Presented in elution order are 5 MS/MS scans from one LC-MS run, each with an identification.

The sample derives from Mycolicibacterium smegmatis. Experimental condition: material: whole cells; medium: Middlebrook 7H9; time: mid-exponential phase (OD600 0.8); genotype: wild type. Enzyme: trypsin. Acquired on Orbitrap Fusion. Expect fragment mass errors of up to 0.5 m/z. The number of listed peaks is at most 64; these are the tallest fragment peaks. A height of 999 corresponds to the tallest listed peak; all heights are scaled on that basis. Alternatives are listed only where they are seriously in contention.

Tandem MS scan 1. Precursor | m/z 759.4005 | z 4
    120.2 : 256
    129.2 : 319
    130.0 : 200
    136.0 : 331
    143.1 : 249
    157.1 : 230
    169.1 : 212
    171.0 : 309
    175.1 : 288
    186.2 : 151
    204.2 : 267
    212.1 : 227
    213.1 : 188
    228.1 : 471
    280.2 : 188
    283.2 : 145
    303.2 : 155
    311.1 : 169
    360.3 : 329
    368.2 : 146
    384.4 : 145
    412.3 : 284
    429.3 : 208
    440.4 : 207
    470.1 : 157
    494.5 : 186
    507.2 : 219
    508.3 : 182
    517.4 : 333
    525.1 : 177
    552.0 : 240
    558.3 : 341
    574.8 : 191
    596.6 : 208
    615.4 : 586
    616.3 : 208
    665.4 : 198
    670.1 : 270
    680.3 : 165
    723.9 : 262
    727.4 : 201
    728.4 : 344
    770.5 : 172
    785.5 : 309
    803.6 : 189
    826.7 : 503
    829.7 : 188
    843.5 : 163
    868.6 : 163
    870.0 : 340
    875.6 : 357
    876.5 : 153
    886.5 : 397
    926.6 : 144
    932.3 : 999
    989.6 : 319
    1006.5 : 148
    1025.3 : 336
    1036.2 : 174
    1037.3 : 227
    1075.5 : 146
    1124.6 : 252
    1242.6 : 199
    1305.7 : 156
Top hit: SRDLVVDTPVTLSPEDSVSDANALLHKR
Chance of being right: 0.90
Molecular formula: C129H216N38O46; Cleavages seen: 9 of 27
Ions assigned:
    120.2 : 256 = unassigned
    129.2 : 319 = unassigned
    130.0 : 200 = unassigned
    136.0 : 331 = unassigned
    143.1 : 249 = unassigned
    157.1 : 230 = y1-18
    169.1 : 212 = unassigned
    171.0 : 309 = unassigned
    175.1 : 288 = y1
    186.2 : 151 = unassigned
    204.2 : 267 = unassigned
    212.1 : 227 = unassigned
    213.1 : 188 = unassigned
    228.1 : 471 = unassigned
    280.2 : 188 = unassigned
    283.2 : 145 = unassigned
    303.2 : 155 = y2
    311.1 : 169 = unassigned
    360.3 : 329 = unassigned
    368.2 : 146 = unassigned
    384.4 : 145 = unassigned
    412.3 : 284 = unassigned
    429.3 : 208 = unassigned
    440.4 : 207 = y3
    470.1 : 157 = unassigned
    494.5 : 186 = unassigned
    507.2 : 219 = unassigned
    508.3 : 182 = unassigned
    517.4 : 333 = unassigned
    525.1 : 177 = unassigned
    552.0 : 240 = unassigned
    558.3 : 341 = unassigned
    574.8 : 191 = unassigned
    596.6 : 208 = unassigned
    615.4 : 586 = unassigned
    616.3 : 208 = unassigned
    665.4 : 198 = unassigned
    670.1 : 270 = unassigned
    680.3 : 165 = unassigned
    723.9 : 262 = unassigned
    727.4 : 201 = unassigned
    728.4 : 344 = unassigned
    770.5 : 172 = unassigned
    785.5 : 309 = b7
    803.6 : 189 = unassigned
    826.7 : 503 = y15^2+
    829.7 : 188 = unassigned
    843.5 : 163 = unassigned
    868.6 : 163 = unassigned
    870.0 : 340 = y16^2+
    875.6 : 357 = unassigned
    876.5 : 153 = unassigned
    886.5 : 397 = b8
    926.6 : 144 = y17^2+
    932.3 : 999 = unassigned
    989.6 : 319 = unassigned
    1006.5 : 148 = unassigned
    1025.3 : 336 = unassigned
    1036.2 : 174 = unassigned
    1037.3 : 227 = unassigned
    1075.5 : 146 = y20^2+
    1124.6 : 252 = y10
    1242.6 : 199 = unassigned
    1305.7 : 156 = unassigned

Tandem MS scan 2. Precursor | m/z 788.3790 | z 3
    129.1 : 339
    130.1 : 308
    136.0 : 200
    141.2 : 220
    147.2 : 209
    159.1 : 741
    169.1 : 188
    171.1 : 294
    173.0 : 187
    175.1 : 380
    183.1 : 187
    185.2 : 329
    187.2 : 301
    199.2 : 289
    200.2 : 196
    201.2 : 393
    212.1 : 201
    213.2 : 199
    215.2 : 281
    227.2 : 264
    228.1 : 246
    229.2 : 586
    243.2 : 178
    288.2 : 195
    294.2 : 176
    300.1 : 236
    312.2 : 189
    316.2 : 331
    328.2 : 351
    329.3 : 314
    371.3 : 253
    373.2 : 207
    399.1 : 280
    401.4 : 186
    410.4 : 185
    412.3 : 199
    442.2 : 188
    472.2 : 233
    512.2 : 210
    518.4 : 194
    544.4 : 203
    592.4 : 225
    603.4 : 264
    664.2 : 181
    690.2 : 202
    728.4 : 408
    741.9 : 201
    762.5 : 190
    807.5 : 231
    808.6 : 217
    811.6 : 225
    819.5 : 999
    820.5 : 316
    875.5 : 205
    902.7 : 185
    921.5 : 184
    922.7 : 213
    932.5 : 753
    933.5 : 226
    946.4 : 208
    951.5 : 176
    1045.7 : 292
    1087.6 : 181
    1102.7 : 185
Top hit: RYVALTDILGAEDAFGDM(+15.99)DFK
Chance of being right: 0.99
Molecular formula: C105H159N25O35S; Cleavages seen: 10 of 20
Ions assigned:
    129.1 : 339 = a1 or y1-18
    130.1 : 308 = unassigned
    136.0 : 200 = imm. Y
    141.2 : 220 = unassigned
    147.2 : 209 = y1
    159.1 : 741 = unassigned
    169.1 : 188 = unassigned
    171.1 : 294 = unassigned
    173.0 : 187 = unassigned
    175.1 : 380 = unassigned
    183.1 : 187 = unassigned
    185.2 : 329 = unassigned
    187.2 : 301 = unassigned
    199.2 : 289 = unassigned
    200.2 : 196 = unassigned
    201.2 : 393 = unassigned
    212.1 : 201 = unassigned
    213.2 : 199 = unassigned
    215.2 : 281 = unassigned
    227.2 : 264 = unassigned
    228.1 : 246 = unassigned
    229.2 : 586 = unassigned
    243.2 : 178 = unassigned
    288.2 : 195 = unassigned
    294.2 : 176 = y2
    300.1 : 236 = unassigned
    312.2 : 189 = unassigned
    316.2 : 331 = unassigned
    328.2 : 351 = unassigned
    329.3 : 314 = unassigned
    371.3 : 253 = unassigned
    373.2 : 207 = unassigned
    399.1 : 280 = unassigned
    401.4 : 186 = unassigned
    410.4 : 185 = b7^2+
    412.3 : 199 = unassigned
    442.2 : 188 = unassigned
    472.2 : 233 = unassigned
    512.2 : 210 = unassigned
    518.4 : 194 = unassigned
    544.4 : 203 = unassigned
    592.4 : 225 = unassigned
    603.4 : 264 = b5
    664.2 : 181 = unassigned
    690.2 : 202 = unassigned
    728.4 : 408 = y6
    741.9 : 201 = unassigned
    762.5 : 190 = unassigned
    807.5 : 231 = unassigned
    808.6 : 217 = unassigned
    811.6 : 225 = unassigned
    819.5 : 999 = b7
    820.5 : 316 = b7 isotope
    875.5 : 205 = y7
    902.7 : 185 = unassigned
    921.5 : 184 = unassigned
    922.7 : 213 = unassigned
    932.5 : 753 = b8
    933.5 : 226 = b8 isotope
    946.4 : 208 = y8
    951.5 : 176 = unassigned
    1045.7 : 292 = b9
    1087.6 : 181 = unassigned
    1102.7 : 185 = b10

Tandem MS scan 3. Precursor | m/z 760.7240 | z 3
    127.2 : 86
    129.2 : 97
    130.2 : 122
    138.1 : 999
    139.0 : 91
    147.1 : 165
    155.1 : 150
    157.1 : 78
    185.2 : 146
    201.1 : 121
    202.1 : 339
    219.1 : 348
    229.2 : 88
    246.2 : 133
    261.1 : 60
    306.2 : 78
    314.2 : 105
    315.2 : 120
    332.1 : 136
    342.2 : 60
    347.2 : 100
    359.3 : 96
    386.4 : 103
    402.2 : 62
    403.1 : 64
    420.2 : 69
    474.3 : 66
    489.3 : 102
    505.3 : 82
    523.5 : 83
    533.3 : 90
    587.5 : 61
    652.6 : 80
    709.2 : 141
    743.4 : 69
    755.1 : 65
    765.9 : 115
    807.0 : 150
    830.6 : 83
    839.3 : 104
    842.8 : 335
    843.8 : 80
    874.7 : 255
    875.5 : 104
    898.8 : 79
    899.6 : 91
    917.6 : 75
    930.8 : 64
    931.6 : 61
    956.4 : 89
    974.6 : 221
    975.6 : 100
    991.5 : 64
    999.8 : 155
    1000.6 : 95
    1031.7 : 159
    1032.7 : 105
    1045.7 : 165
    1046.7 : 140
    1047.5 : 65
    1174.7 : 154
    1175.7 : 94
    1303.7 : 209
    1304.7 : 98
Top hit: AM(+15.99)SNIAM(+15.99)LLEEAGSSLRDIVK
Chance of being right: 0.99
Molecular formula: C95H166N26O34S2; Cleavages seen: 18 of 20
Ions assigned:
    127.2 : 86 = unassigned
    129.2 : 97 = y1-18
    130.2 : 122 = y1-17
    138.1 : 999 = unassigned
    139.0 : 91 = unassigned
    147.1 : 165 = y1
    155.1 : 150 = unassigned
    157.1 : 78 = unassigned
    185.2 : 146 = unassigned
    201.1 : 121 = b2-18
    202.1 : 339 = unassigned
    219.1 : 348 = b2
    229.2 : 88 = y2-17
    246.2 : 133 = y2
    261.1 : 60 = unassigned
    306.2 : 78 = b3
    314.2 : 105 = unassigned
    315.2 : 120 = unassigned
    332.1 : 136 = unassigned
    342.2 : 60 = y3-17
    347.2 : 100 = unassigned
    359.3 : 96 = y3
    386.4 : 103 = unassigned
    402.2 : 62 = b4-18
    403.1 : 64 = b4-17
    420.2 : 69 = b4
    474.3 : 66 = y4
    489.3 : 102 = b9^2+
    505.3 : 82 = unassigned
    523.5 : 83 = y10^2+
    533.3 : 90 = b5
    587.5 : 61 = unassigned
    652.6 : 80 = y12^2+
    709.2 : 141 = y13^2+
    743.4 : 69 = y6
    755.1 : 65 = unassigned
    765.9 : 115 = y14^2+
    807.0 : 150 = unassigned
    830.6 : 83 = y7
    839.3 : 104 = y15^2+
    842.8 : 335 = unassigned
    843.8 : 80 = unassigned
    874.7 : 255 = y16^2+
    875.5 : 104 = unassigned
    898.8 : 79 = unassigned
    899.6 : 91 = y8-18
    917.6 : 75 = y8
    930.8 : 64 = unassigned
    931.6 : 61 = unassigned
    956.4 : 89 = unassigned
    974.6 : 221 = y9
    975.6 : 100 = y9 isotope
    991.5 : 64 = unassigned
    999.8 : 155 = unassigned
    1000.6 : 95 = unassigned
    1031.7 : 159 = y19^2+
    1032.7 : 105 = unassigned
    1045.7 : 165 = y10
    1046.7 : 140 = unassigned
    1047.5 : 65 = unassigned
    1174.7 : 154 = y11
    1175.7 : 94 = y11 isotope
    1303.7 : 209 = y12
    1304.7 : 98 = y12 isotope

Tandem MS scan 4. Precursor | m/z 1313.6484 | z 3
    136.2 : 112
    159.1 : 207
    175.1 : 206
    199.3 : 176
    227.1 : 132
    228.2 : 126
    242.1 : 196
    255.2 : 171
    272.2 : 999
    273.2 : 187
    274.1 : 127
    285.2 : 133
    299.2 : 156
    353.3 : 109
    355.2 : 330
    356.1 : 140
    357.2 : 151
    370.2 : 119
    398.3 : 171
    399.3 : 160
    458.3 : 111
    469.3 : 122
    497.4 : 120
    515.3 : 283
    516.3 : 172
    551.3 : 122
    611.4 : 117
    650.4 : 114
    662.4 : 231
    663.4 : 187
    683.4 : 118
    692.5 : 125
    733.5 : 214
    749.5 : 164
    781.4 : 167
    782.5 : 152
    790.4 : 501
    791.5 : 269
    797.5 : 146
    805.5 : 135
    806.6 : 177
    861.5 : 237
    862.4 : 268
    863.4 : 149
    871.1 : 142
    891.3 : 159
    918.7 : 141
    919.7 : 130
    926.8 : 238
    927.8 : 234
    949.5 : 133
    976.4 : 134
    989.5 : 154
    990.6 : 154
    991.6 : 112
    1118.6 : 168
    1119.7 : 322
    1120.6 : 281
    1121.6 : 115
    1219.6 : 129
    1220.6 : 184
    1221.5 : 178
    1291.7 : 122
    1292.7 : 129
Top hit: LIQLSSEFEGHPDNAAAAVLGGAVVSWTEQAGAFGGEPR
Chance of being right: 0.90
Molecular formula: C174H264N48O57; Cleavages seen: 13 of 38
Ions assigned:
    136.2 : 112 = unassigned
    159.1 : 207 = imm. W
    175.1 : 206 = y1
    199.3 : 176 = a2
    227.1 : 132 = b2
    228.2 : 126 = unassigned
    242.1 : 196 = unassigned
    255.2 : 171 = y2-17
    272.2 : 999 = y2
    273.2 : 187 = unassigned
    274.1 : 127 = unassigned
    285.2 : 133 = unassigned
    299.2 : 156 = unassigned
    353.3 : 109 = unassigned
    355.2 : 330 = b3
    356.1 : 140 = unassigned
    357.2 : 151 = unassigned
    370.2 : 119 = unassigned
    398.3 : 171 = unassigned
    399.3 : 160 = unassigned
    458.3 : 111 = y4
    469.3 : 122 = unassigned
    497.4 : 120 = unassigned
    515.3 : 283 = y5
    516.3 : 172 = unassigned
    551.3 : 122 = unassigned
    611.4 : 117 = unassigned
    650.4 : 114 = unassigned
    662.4 : 231 = y6
    663.4 : 187 = unassigned
    683.4 : 118 = unassigned
    692.5 : 125 = unassigned
    733.5 : 214 = unassigned
    749.5 : 164 = unassigned
    781.4 : 167 = unassigned
    782.5 : 152 = unassigned
    790.4 : 501 = y8
    791.5 : 269 = y8 isotope
    797.5 : 146 = unassigned
    805.5 : 135 = unassigned
    806.6 : 177 = unassigned
    861.5 : 237 = y9
    862.4 : 268 = unassigned
    863.4 : 149 = unassigned
    871.1 : 142 = unassigned
    891.3 : 159 = unassigned
    918.7 : 141 = b8
    919.7 : 130 = unassigned
    926.8 : 238 = unassigned
    927.8 : 234 = unassigned
    949.5 : 133 = unassigned
    976.4 : 134 = unassigned
    989.5 : 154 = y10
    990.6 : 154 = unassigned
    991.6 : 112 = unassigned
    1118.6 : 168 = y11
    1119.7 : 322 = unassigned
    1120.6 : 281 = unassigned
    1121.6 : 115 = unassigned
    1219.6 : 129 = y12
    1220.6 : 184 = unassigned
    1221.5 : 178 = unassigned
    1291.7 : 122 = unassigned
    1292.7 : 129 = unassigned

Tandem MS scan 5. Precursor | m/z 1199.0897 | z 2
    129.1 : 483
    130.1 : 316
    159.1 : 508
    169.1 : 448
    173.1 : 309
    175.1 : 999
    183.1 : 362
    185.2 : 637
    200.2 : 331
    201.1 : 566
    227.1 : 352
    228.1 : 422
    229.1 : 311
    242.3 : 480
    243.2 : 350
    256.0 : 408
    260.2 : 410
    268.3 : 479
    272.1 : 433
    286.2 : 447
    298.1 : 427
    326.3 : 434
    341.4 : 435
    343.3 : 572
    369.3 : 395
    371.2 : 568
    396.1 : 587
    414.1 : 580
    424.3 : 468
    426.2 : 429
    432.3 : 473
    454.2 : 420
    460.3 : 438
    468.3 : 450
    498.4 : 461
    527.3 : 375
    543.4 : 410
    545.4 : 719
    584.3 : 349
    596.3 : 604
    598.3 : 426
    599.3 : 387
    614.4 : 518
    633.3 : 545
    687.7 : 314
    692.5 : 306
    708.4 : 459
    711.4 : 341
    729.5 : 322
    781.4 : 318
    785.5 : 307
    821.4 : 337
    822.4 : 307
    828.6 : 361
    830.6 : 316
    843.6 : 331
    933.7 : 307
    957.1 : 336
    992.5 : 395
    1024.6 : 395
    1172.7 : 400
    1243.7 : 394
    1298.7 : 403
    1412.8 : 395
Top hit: TGTTAEALQLDSWWEYLSGIR
Chance of being right: 0.90
Molecular formula: C108H161N27O35; Cleavages seen: 4 of 20
Ions assigned:
    129.1 : 483 = unassigned
    130.1 : 316 = unassigned
    159.1 : 508 = unassigned
    169.1 : 448 = unassigned
    173.1 : 309 = unassigned
    175.1 : 999 = y1
    183.1 : 362 = unassigned
    185.2 : 637 = unassigned
    200.2 : 331 = unassigned
    201.1 : 566 = unassigned
    227.1 : 352 = unassigned
    228.1 : 422 = unassigned
    229.1 : 311 = unassigned
    242.3 : 480 = unassigned
    243.2 : 350 = unassigned
    256.0 : 408 = unassigned
    260.2 : 410 = b3
    268.3 : 479 = unassigned
    272.1 : 433 = unassigned
    286.2 : 447 = unassigned
    298.1 : 427 = unassigned
    326.3 : 434 = unassigned
    341.4 : 435 = unassigned
    343.3 : 572 = unassigned
    369.3 : 395 = unassigned
    371.2 : 568 = unassigned
    396.1 : 587 = unassigned
    414.1 : 580 = unassigned
    424.3 : 468 = unassigned
    426.2 : 429 = unassigned
    432.3 : 473 = y4 or b5
    454.2 : 420 = unassigned
    460.3 : 438 = unassigned
    468.3 : 450 = unassigned
    498.4 : 461 = unassigned
    527.3 : 375 = unassigned
    543.4 : 410 = unassigned
    545.4 : 719 = y5
    584.3 : 349 = unassigned
    596.3 : 604 = unassigned
    598.3 : 426 = unassigned
    599.3 : 387 = unassigned
    614.4 : 518 = unassigned
    633.3 : 545 = unassigned
    687.7 : 314 = unassigned
    692.5 : 306 = unassigned
    708.4 : 459 = y6
    711.4 : 341 = unassigned
    729.5 : 322 = unassigned
    781.4 : 318 = unassigned
    785.5 : 307 = unassigned
    821.4 : 337 = unassigned
    822.4 : 307 = unassigned
    828.6 : 361 = unassigned
    830.6 : 316 = unassigned
    843.6 : 331 = unassigned
    933.7 : 307 = unassigned
    957.1 : 336 = unassigned
    992.5 : 395 = unassigned
    1024.6 : 395 = unassigned
    1172.7 : 400 = unassigned
    1243.7 : 394 = unassigned
    1298.7 : 403 = unassigned
    1412.8 : 395 = unassigned